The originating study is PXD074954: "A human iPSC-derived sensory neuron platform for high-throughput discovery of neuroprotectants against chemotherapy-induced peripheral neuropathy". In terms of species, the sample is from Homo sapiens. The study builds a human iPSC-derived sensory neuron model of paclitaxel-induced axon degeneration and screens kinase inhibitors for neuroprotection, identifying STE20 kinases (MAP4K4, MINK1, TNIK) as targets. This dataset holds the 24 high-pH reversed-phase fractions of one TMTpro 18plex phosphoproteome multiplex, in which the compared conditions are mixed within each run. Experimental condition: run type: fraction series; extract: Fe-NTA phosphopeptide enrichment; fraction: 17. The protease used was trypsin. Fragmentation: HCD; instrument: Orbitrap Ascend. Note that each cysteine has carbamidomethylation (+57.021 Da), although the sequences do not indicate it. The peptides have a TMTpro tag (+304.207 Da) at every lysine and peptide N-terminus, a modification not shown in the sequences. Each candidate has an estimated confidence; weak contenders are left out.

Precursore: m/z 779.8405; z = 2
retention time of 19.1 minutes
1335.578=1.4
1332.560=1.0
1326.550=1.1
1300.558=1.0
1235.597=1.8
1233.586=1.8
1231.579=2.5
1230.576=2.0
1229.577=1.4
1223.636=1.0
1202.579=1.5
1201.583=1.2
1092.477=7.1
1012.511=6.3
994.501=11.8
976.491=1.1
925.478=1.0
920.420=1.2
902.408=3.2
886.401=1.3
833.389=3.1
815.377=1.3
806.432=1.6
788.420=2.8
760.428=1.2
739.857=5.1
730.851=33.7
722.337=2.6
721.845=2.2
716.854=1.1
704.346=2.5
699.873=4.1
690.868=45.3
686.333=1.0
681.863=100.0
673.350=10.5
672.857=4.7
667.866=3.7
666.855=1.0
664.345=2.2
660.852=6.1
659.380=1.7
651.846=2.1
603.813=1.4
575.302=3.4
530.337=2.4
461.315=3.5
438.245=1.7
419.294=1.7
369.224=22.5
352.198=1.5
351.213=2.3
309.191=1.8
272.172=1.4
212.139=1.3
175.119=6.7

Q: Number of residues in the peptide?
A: 9 residues.

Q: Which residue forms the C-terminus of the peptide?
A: Residue: arginine (R).

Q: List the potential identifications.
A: RS[Phospho]EEHS[Phospho]PPR
Confidence in the match: near certain, 99%

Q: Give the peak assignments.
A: 175.12: y(1) | 272.17: y(2) | 351.21: y(3)-H2O | 352.20: y(3)-NH3 | 369.22: y(3) | 438.25: y(4)-H3PO4 | 461.32: b(1) | 530.34: b(2)-H3PO4 | 575.30: y(5)-H3PO4 | 659.38: b(3)-H3PO4 | 704.35: y(6)-H3PO4 | 730.85: prec-H3PO4 2+ | 788.42: b(4)-H3PO4 | 833.39: y(7)-H3PO4 | 886.40: b(4) | 925.48: b(5)-H3PO4 | 1092.48: b(6)-H3PO4

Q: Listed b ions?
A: b1 and b4.

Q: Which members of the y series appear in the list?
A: y1, y2 and y3.